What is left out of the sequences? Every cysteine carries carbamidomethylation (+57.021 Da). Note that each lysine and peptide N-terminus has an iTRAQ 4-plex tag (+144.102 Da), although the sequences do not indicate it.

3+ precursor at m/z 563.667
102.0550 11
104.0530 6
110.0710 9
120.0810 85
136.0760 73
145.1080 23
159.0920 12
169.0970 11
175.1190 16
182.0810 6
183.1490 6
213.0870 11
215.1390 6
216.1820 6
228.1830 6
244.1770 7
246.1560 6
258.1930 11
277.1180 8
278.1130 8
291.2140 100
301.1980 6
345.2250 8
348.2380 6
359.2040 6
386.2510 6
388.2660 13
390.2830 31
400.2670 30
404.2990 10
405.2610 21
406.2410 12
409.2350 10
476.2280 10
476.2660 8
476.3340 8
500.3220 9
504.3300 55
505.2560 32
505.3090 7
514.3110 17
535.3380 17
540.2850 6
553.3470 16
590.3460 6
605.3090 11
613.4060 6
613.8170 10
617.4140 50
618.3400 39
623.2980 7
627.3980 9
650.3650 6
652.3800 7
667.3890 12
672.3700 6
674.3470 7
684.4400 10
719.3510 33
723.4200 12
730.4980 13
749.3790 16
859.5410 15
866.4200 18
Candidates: {"LFVLLEYNYVK": "confident"}
Molecular formula: C78[13C]6H129N15[15N]2O19
Share of listed intensity explained: 52%
Cleavages seen: 10 of 10
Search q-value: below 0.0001
Protein match: Dipeptidyl peptidase 4 (Dpp4, P28843)
Assignments:
- 102.06: imm. E
- 120.08: imm. F
- 136.08: imm. Y
- 145.11: tag ion
- 258.19: b1
- 278.11: YN internal
- 291.21: y1
- 390.28: y2
- 405.26: b2
- 476.33: a3
- 504.33: b3
- 535.34: y3-H2O
- 553.35: y3
- 617.41: b4
- 650.37: y4-NH3
- 667.39: y4
- 730.50: b5
- 859.54: b6

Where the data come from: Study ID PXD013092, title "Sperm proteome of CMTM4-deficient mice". Species sampled: Mus musculus. Experimental condition: material: sperm; itraq mix: Cmtm4 knockout and wild type. Peptides were produced with trypsin as the protease. Spectra from Q Exactive.